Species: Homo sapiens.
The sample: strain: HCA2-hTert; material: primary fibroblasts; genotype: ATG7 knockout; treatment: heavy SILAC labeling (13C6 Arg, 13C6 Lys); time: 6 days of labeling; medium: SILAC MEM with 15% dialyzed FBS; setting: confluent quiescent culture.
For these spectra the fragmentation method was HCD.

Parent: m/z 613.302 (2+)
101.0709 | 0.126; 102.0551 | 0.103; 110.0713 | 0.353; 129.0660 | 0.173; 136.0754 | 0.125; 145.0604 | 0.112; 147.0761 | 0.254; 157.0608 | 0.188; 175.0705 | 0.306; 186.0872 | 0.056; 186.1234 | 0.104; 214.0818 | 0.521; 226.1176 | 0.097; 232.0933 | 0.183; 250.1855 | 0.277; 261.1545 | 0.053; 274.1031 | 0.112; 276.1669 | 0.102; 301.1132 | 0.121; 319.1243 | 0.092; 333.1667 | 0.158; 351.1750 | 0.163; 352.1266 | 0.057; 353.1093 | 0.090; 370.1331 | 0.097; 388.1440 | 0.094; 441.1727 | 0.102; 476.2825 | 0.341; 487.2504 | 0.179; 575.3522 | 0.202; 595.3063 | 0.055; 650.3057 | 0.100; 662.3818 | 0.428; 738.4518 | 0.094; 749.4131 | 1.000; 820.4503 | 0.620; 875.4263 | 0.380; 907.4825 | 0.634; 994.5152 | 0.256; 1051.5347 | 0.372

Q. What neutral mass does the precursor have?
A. 1224.589 Da, from (m/z − 1.00728) × 2.

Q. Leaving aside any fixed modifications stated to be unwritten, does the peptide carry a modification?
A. None.

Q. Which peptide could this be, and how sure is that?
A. SSGSSASSVTVTR [firm]

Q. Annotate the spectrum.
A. y2 +TR (276.1669), y4 +TV (476.2825), y5 +V (575.3522), y6 +S (662.3818), y7 +S (749.4131), y8 +A (820.4503), y9 +S (907.4825), y10 +S (994.5152), y11 +G (1051.5347), b2 +SS (175.0705), b3 +G (232.0933), b4 +S (319.1243), b2-H2O (157.0608), b3-H2O (214.0818), b4-H2O (301.1132), b5-H2O (388.1440), a2 (147.0761), internal SG (145.0604)

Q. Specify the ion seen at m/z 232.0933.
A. The peak at m/z 232.0933 belongs to b3, i.e. the first 3 residues (SSG), charge 1+.

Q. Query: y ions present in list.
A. y2, y4, y5, y6, y7, y8, y9, y10 and y11.

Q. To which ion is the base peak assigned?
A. Ion y7 is the peak at m/z 749.4131: the last 7 residues (SSVTVTR), charge 1+.